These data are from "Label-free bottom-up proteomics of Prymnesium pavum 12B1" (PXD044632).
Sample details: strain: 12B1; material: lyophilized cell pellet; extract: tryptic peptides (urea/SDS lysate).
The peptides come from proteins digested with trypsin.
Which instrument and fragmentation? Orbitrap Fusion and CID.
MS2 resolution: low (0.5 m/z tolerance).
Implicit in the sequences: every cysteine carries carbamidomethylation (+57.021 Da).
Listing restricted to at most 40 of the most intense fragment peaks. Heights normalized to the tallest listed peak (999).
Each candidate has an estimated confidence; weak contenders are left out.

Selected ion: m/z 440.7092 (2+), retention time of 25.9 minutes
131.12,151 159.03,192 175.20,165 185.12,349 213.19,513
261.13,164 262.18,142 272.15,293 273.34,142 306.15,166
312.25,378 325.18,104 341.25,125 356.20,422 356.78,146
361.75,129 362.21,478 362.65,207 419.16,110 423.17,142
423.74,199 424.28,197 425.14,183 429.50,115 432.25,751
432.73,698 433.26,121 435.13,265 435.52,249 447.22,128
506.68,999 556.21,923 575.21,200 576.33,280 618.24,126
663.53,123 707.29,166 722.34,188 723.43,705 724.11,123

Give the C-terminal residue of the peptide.
R, arginine.

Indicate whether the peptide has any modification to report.
Negative.

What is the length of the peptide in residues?
8 amino acid residues.

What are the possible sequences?
SAFEEAAR [good, 90%]

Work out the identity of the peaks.
435.13 b4, 575.21 y5, 159.03 b2, 722.34 y6, 306.15 b3, 175.20 y1, 131.12 a2, 361.75 y6^2

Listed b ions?
b2, b3 and b4.